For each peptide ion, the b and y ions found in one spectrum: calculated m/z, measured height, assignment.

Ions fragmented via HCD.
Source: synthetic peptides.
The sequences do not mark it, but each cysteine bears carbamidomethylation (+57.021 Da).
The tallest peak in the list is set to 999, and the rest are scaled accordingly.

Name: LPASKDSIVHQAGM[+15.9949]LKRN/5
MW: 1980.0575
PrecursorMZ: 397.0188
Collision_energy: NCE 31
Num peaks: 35
133.061 80 y1
211.144 70 b2
265.674 40 y4++
289.162 200 y2
339.192 40 y5++
350.187 50 b7++
357.522 450 y9+++
367.703 170 y6++
369.213 70 b4
390.545 210 y10+++
403.221 310 y7++
417.257 370 y3
428.240 160 y11+++
457.250 140 y12+++
467.250 350 y8++
495.593 170 y13+++
530.341 250 y4
535.780 999 y9++
538.291 250 y14+++
564.975 30 b16+++
567.302 410 y15+++
585.314 470 y10++
590.981 270 y16+++
612.335 40 b6
641.856 60 y11++
677.376 90 y5
685.372 190 y12++
699.367 180 b7
734.398 300 y6
742.886 330 y13++
805.435 270 y7
806.933 30 y14++
933.493 170 y8
934.494 80 y17++
1070.552 40 y9

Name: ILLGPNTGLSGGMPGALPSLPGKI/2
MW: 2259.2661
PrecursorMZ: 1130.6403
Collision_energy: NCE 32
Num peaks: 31
227.175 150 b2
260.197 90 y2
317.218 60 y3
340.259 10 b3
397.281 30 b4
414.271 999 y4
527.355 90 y5
608.377 50 b6
614.387 30 y6
709.424 20 b7
711.440 689 y7
766.446 30 b8
824.524 80 y8
879.530 30 b9
895.561 10 y9
932.503 30 y20++
961.014 10 y21++
1017.556 10 y22++
1049.635 290 y11
1080.605 30 b12
1180.676 20 y12
1211.645 90 b13
1237.697 40 y13
1294.719 80 y14
1381.751 110 y15
1436.757 20 b16
1549.841 10 b17
1551.856 70 y17
1652.904 20 y18
1864.000 10 y20
1921.021 10 y21

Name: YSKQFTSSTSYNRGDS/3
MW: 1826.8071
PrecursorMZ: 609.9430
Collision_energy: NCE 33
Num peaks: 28
106.050 80 y1
221.077 30 y2
251.103 150 b2
327.666 10 b5++
356.156 50 y6++
378.190 70 b6++
379.198 50 b3
399.672 40 y7++
421.706 40 b7++
434.199 90 y4
450.196 30 y8++
465.222 20 b8++
507.256 140 b4
548.242 519 y5
654.325 100 b5
711.306 739 y6
755.372 70 b6
789.363 50 y14++
798.338 999 y7
832.879 30 y15++
842.404 60 b7
899.385 380 y8
929.436 30 b8
986.417 190 y9
1073.449 180 y10
1174.497 30 y11
1321.566 20 y12
1449.624 10 y13

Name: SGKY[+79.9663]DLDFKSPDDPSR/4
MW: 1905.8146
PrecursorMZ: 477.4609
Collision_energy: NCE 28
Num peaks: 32
145.061 20 b2
175.119 100 y1
180.106 250 y3++
237.619 20 y4++
262.151 210 y2
273.156 10 b3
316.110 130 b5++
343.659 60 y6++
359.204 999 y3
372.652 50 b6++
387.175 20 y7++
430.165 130 b7++
440.195 20 b11+++
451.222 90 y8++
474.231 180 y4
503.700 10 b8++
516.185 40 b4
516.880 20 b13+++
524.757 120 y9++
567.747 10 b9++
582.270 90 y10++
589.258 70 y5
607.268 40 y15+++
611.263 120 b10++
631.212 290 b5
686.310 220 y6
717.303 90 b12++
744.296 90 b6
773.342 260 y7
774.816 50 b13++
859.323 80 b7
1006.392 50 b8

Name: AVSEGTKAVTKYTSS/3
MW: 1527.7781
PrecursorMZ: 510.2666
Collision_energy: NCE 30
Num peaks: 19
106.050 30 y1
171.113 210 b2
193.082 40 y2
258.145 20 b3
294.130 30 y3
457.193 20 y4
492.772 20 y9++
543.295 20 y10++
571.806 120 y11++
585.288 30 y5
636.328 80 y12++
673.352 60 b7
679.844 999 y13++
686.336 80 y6
729.378 70 y14++
744.389 20 b8
785.404 30 y7
856.441 50 y8
984.536 20 y9

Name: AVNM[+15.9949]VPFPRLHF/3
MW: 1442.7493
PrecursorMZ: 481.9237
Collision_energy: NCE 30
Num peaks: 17
166.086 120 y1
171.113 220 b2
285.156 40 b3
303.145 50 y2
335.195 20 y5++
408.729 30 y6++
432.191 30 b4
457.256 410 y7++
506.790 110 y8++
572.330 20 y4
580.308 40 y9++
637.329 190 y10++
669.383 230 y5
686.863 20 y11++
816.452 60 y6
913.504 999 y7
1012.573 110 y8

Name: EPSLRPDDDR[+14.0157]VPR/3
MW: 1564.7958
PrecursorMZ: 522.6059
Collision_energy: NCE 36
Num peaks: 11
175.119 60 y1
227.103 10 b2
271.182 210 y4++
272.172 70 y2
328.696 999 y5++
371.240 40 y3
386.209 160 y6++
492.249 170 y8++
583.320 10 b5
795.400 40 b7
910.427 150 b8

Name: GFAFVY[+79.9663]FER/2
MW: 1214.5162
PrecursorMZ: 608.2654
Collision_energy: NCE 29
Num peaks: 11
175.119 230 y1
205.097 559 b2
276.134 470 b3
304.162 90 y2
423.203 100 b4
451.230 100 y3
470.702 310 y6++
694.260 879 y4
793.328 999 y5
940.396 969 y6
1011.434 519 y7

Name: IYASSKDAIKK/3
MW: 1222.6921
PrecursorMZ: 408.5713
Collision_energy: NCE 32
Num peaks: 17
147.113 999 y1
275.208 709 y2
277.155 240 b2
348.192 20 b3
351.729 110 y6++
388.292 160 y3
395.245 310 y7++
438.761 839 y8++
459.329 330 y4
474.280 939 y9++
555.811 569 y10++
574.356 669 y5
702.451 280 y6
789.483 430 y7
836.415 160 b8
876.515 789 y8
947.552 260 y9